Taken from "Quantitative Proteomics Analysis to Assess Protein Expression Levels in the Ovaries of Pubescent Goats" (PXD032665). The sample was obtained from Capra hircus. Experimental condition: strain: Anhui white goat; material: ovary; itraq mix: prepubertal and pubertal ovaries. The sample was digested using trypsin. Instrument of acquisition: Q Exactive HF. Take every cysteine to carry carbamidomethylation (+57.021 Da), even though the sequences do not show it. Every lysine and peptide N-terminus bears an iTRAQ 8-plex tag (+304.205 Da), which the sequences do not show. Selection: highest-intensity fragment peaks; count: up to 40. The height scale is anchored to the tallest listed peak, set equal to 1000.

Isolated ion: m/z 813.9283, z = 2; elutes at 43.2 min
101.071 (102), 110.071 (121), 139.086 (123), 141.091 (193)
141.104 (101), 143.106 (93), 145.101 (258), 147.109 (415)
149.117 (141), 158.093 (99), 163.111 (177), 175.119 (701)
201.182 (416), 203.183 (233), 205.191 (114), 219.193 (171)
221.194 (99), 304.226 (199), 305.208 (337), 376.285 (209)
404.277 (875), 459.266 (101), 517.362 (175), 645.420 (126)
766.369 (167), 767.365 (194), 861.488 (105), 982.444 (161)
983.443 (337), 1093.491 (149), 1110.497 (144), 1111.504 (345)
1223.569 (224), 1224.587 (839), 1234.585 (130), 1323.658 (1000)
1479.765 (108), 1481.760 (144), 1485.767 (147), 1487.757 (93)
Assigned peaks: 175.119 is y1 +R, 459.266 is y4 +NAV, 766.369 is y6 +FC, 982.444 is y8 +SE, 1110.497 is y9 +Q, 1223.569 is y10 +L, 404.277 is b1 +V, 517.362 is b2 +L, 645.420 is b3 +Q, 861.488 is b5 +SE, 158.093 is y1-NH3, 1093.491 is y9-NH3, 376.285 is a1, 101.071 is Imm-Q
Rank 1: VLQSEFCNAVR 99%
Molecular formula: C63[13C]7H115N20[15N]O21S; Calculated monoisotopic mass: 1625.8502 Da; Mass error: -5.0 ppm; Matched intensity: 34%; Bond coverage: 6 of 10; Species: Capra hircus; Measured neutral mass: 1625.842 Da; Stretches of unproven order: S4-E5, F6-C7, N8-V10